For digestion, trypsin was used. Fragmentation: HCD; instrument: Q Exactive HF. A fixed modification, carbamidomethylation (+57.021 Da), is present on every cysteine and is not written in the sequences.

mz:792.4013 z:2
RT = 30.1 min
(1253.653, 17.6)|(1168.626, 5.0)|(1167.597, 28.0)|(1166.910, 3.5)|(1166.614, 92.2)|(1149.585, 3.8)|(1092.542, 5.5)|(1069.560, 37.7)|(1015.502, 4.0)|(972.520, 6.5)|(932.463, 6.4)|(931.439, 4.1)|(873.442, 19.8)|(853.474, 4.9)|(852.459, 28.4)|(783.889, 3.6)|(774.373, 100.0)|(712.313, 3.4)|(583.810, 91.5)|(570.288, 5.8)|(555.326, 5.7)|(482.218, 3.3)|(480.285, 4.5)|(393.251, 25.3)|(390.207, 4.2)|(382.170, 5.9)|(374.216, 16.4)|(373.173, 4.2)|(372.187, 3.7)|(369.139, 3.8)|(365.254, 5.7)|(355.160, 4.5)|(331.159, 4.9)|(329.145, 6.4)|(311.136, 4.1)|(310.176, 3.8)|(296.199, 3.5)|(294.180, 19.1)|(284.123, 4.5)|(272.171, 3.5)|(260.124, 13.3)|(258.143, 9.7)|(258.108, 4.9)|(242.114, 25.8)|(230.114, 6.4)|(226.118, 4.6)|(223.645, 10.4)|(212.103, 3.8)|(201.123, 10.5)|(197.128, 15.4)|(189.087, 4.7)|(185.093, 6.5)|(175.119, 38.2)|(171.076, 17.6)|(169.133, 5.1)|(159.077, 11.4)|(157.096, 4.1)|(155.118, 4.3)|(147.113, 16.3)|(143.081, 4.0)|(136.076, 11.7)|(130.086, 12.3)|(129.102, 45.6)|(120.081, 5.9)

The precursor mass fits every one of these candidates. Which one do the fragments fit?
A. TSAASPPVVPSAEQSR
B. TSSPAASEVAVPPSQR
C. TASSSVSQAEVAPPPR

A, i.e. TSAASPPVVPSAEQSR.

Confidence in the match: 0.99
Labelled peaks:
774.373: y7
1166.614: y11
583.810: y11²⁺
175.119: y1
1069.560: y10
242.114: b3-H2O
393.251: int(PPVV)
873.442: y8
294.180: int(PPV)
171.076: b2-H2O
1253.653: y12
197.128: int(PV)
260.124: b3
159.077: int(SA)
972.520: y9
185.093: int(SP)
230.114: int(SAA)
329.145: int(AEQ)
169.133: int(PV-CO)
258.108: int(EQ)
331.159: b4
189.087: b2
390.207: y3
157.096: int(SP-CO)
311.136: int(AEQ-H2O)
143.081: int(AA)
212.103: int(SAA-H2O)
1149.585: y11-NH3
783.889: precursor-NH3²⁺
296.199: int(PVV)